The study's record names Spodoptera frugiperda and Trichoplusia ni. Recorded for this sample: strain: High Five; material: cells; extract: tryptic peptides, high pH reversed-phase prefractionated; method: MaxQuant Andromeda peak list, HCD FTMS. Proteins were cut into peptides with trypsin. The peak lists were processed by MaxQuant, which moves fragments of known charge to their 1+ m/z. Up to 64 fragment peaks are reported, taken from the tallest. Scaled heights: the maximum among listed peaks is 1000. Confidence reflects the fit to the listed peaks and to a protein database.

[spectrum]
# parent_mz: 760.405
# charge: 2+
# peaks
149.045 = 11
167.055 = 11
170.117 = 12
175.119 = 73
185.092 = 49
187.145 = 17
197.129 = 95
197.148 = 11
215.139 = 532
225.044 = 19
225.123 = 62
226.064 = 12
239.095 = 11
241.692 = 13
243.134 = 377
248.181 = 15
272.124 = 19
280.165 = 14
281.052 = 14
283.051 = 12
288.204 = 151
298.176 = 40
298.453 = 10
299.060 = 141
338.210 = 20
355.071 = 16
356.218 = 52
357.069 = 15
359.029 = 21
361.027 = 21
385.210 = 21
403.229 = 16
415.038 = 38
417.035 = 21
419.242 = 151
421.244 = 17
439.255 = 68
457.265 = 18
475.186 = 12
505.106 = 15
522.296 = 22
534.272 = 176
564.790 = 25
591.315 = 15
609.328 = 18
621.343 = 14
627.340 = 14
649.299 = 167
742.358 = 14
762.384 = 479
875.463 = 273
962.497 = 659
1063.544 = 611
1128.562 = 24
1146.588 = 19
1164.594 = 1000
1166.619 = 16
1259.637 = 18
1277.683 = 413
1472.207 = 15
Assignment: EIITTSIIDDMLR [very strong, 99%]
Elemental formula: C65H114N16O23S; Cleavages seen: 11 of 12; Source protein: Bifunctional lysine-specific demethylase and histidyl-hydroxylase (LOC113505739, A0A7E5WU31); Organism: Trichoplusia ni; Stretches of unproven order: E1-I2
Fragment ions:
* 1164.594 = y10
* 962.497 = y8
* 1063.544 = y9
* 215.139 = a2
* 762.384 = y6
* 1277.683 = y11
* 243.134 = b2
* 875.463 = y7
* 534.272 = y4
* 649.299 = y5
* 288.204 = y2
* 419.242 = y3
* 175.119 = y1
* 439.255 = b4-H2O
* 225.123 = b2-H2O
* 356.218 = b3
* 338.210 = b3-H2O
* 1146.588 = y10-H2O
* 457.265 = b4
* 627.340 = b6-H2O
* 475.186 = internal IDDM